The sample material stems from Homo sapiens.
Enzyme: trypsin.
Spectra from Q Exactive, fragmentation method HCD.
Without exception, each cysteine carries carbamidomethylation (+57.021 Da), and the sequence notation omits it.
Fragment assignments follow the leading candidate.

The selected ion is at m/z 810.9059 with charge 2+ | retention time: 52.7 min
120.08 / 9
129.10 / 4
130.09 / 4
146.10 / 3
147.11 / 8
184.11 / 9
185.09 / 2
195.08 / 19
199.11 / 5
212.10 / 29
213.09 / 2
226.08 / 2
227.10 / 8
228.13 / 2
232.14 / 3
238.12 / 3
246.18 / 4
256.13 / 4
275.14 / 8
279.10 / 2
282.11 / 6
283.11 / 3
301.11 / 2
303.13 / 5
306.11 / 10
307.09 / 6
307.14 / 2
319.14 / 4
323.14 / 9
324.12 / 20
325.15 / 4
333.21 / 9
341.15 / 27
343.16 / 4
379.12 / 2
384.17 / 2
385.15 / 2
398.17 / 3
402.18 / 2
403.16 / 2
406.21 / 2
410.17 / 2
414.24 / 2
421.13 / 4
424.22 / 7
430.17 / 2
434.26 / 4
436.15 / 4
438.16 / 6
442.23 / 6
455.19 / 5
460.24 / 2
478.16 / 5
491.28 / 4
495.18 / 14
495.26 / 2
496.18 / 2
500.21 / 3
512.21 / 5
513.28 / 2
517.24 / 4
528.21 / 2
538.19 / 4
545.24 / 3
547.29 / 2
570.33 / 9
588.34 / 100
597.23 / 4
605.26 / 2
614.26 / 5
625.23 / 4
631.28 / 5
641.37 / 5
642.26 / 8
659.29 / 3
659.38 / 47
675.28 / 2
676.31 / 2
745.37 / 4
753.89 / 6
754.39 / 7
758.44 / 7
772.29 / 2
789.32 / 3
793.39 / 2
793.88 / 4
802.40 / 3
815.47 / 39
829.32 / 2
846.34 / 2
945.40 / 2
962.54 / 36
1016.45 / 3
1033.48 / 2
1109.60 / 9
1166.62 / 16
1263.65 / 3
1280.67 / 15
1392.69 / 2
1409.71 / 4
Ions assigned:
147.11: y1 +K
246.18: y2 +V
333.21: y3 +S
434.26: y4 +T
491.28: y5 +G
588.34: y6 +P
659.38: y7 +A
758.44: y8 +V
815.47: y9 +G
962.54: y10 +F
1109.60: y11 +F
1166.62: y12 +G
1280.67: y13 +N
1409.71: y14 +E
753.89: y15^2 +P
212.10: b2 +NP
341.15: b3 +E
455.19: b4 +N
512.21: b5 +G
659.29: b6 +F
1033.48: b10
129.10: y1-H2O
130.09: y1-NH3
570.33: y6-H2O
641.37: y7-H2O
1263.65: y13-NH3
1392.69: y14-NH3
745.37: y15-NH3^2
195.08: b2-NH3
323.14: b3-H2O
324.12: b3-NH3
438.16: b4-NH3
495.18: b5-NH3
642.26: b6-NH3
789.32: b7-NH3
846.34: b8-NH3
1016.45: b10-NH3
184.11: a2
631.28: a6
802.40: p-NH3^2
199.11: internal-PE-CO
227.10: internal-PE
228.13: internal-GVA
238.12: internal-PGT-H2O
256.13: internal-PGT
283.11: internal-ENG-H2O
301.11: internal-ENG
319.14: internal-NGF
343.16: internal-PGTS
398.17: internal-PENG
442.23: internal-PGTSV
545.24: internal-PENGF
120.08: F immonium
754.39: y15^2 iso1
Matches:
  NPENGFFGVAPGTSVK | confident
PTMs: none | Formula: C73H109N19O23 | Explained intensity: 80% | Cleavages seen: 15 of 15 | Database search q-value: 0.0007 | Species: Homo sapiens | Stretches of unproven order: none